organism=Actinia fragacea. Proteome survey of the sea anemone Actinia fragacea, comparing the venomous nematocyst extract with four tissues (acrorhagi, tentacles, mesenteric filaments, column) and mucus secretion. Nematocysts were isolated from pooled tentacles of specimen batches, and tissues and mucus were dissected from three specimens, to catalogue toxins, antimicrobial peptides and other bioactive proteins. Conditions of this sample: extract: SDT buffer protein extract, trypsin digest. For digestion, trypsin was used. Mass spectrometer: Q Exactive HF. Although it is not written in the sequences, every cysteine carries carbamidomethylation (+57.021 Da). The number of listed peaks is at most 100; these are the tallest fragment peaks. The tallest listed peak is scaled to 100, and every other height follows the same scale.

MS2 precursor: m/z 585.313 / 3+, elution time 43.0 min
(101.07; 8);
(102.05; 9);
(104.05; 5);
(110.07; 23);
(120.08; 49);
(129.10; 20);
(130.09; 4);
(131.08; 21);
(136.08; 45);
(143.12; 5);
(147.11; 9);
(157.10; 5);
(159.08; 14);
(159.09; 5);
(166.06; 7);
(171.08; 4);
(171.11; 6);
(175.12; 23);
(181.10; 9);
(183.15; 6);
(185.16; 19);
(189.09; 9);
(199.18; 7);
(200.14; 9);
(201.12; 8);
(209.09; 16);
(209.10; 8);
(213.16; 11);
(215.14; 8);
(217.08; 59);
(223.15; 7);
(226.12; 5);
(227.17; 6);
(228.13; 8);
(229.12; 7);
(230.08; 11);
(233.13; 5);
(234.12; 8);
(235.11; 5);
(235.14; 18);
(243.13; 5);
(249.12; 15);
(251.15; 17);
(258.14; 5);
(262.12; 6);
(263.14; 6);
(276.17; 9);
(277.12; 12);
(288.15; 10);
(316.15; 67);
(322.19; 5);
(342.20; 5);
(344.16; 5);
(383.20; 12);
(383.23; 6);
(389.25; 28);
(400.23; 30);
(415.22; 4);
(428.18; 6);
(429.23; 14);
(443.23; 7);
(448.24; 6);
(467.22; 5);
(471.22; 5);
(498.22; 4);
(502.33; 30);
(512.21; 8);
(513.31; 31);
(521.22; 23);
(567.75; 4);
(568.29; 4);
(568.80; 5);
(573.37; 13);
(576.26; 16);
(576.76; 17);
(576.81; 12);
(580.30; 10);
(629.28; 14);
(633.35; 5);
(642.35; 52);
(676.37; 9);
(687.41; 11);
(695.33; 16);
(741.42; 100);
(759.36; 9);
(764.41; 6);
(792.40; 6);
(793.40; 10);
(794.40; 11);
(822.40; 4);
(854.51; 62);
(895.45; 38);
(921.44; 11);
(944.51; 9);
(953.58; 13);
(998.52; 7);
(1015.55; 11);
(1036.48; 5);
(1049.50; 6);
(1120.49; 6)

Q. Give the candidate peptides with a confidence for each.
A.
#1 EPYVIHAEQNALLTR - 99%

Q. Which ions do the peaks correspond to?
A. 101.07 = imm Q, 102.05 = a1, 110.07 = imm H, 136.08 = imm Y, 175.12 = y1, 209.09 = b2-H2O, 276.17 = y2, 322.19 = internal IHA, 389.25 = y3, 471.22 = b4-H2O, 502.33 = y4, 568.29 = y10-NH3²⁺, 568.80 = y10-NH3²⁺ isotope, 573.37 = y5, 576.81 = y10²⁺, 633.35 = y11²⁺, 687.41 = y6, 764.41 = y13²⁺, 792.40 = b7-H2O, 921.44 = b8-H2O, 944.51 = y8, 998.52 = y9-NH3, 1015.55 = y9, 1049.50 = b9-H2O

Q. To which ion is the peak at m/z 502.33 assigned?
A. m/z 502.33 is labelled y4, which refers to the last 4 residues (LLTR), charge 1+.